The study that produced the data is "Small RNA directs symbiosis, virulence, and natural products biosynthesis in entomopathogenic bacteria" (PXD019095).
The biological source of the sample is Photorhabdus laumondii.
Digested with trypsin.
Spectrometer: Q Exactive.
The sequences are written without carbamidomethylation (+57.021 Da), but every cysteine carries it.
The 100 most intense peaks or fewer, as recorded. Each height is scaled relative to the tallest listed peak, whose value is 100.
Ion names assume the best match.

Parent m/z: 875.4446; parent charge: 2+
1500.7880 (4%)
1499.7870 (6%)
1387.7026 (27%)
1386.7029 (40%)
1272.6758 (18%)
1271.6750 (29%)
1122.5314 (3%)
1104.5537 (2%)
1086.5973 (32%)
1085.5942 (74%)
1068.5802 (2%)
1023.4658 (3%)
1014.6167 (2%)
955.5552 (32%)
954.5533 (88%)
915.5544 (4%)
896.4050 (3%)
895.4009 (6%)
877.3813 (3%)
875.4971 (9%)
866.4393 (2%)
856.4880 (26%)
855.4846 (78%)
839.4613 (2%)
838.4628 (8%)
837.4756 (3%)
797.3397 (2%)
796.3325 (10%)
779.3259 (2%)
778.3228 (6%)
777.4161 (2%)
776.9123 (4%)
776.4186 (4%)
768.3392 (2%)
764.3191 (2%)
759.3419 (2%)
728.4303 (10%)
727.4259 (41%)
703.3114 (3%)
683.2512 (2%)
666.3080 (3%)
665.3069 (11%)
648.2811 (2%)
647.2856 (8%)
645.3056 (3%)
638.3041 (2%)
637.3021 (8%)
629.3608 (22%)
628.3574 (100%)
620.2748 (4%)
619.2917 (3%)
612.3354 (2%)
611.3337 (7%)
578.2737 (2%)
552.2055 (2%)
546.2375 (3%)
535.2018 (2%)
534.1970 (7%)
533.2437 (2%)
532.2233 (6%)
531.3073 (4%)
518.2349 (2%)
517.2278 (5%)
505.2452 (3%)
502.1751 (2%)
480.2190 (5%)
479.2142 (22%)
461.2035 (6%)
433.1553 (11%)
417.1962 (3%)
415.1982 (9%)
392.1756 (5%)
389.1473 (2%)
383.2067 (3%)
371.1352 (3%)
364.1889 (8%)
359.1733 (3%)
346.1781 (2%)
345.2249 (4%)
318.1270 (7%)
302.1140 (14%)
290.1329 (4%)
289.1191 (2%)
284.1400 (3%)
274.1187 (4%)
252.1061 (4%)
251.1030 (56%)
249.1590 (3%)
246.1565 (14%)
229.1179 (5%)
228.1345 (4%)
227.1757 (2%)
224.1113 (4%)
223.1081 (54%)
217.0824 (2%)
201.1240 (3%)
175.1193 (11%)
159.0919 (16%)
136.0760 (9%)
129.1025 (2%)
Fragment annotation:
175.1193,y1
246.1565,y2
345.2249,y3
531.3073,y4
628.3574,y5
727.4259,y6
855.4846,y7
954.5533,y8
1085.5942,y9
1271.6750,y10
1386.7029,y11
1499.7870,y12
251.1030,b2
364.1889,b3
479.2142,b4
796.3325,b6
895.4009,b7
1023.4658,b8
1122.5314,b9
611.3337,y5-NH3
838.4628,y7-NH3
346.1781,b3-H2O
461.2035,b4-H2O
647.2856,b5-H2O
778.3228,b6-H2O
223.1081,a2
768.3392,a6
866.4393,prec-H2O++
201.1240,internal ID-CO
228.1345,internal VQ
229.1179,internal ID
274.1187,internal DW-CO
284.1400,internal PW
290.1329,internal WM-CO
302.1140,internal DW
318.1270,internal WM
359.1733,internal MVQ
383.2067,internal VPW
392.1756,internal YID
415.1982,internal IDW
417.1962,internal WMV
433.1553,internal DWM
532.2233,internal DWMV
546.2375,internal IDWM
136.0760,immonium Y
159.0919,immonium W
224.1113,a2 isotope
252.1061,b2 isotope
480.2190,b4 isotope
612.3354,y5-NH3 isotope
629.3608,y5 isotope
648.2811,b5-H2O isotope
728.4303,y6 isotope
779.3259,b6-H2O isotope
797.3397,b6 isotope
839.4613,y7-NH3 isotope
856.4880,y7 isotope
896.4050,b7 isotope
955.5552,y8 isotope
1086.5973,y9 isotope
1272.6758,y10 isotope
1387.7026,y11 isotope
1500.7880,y12 isotope
Proposed peptides:
- SYIDWMVQVPWVAR [confident, 99%]
Modified residues: none | Formula: C83H120N20O20S | Theoretical neutral mass: 1748.8708 Da | Error: +2.2 ppm | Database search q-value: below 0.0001 | Neutral mass: 1748.875 Da | Order taken from the database: S1-Y2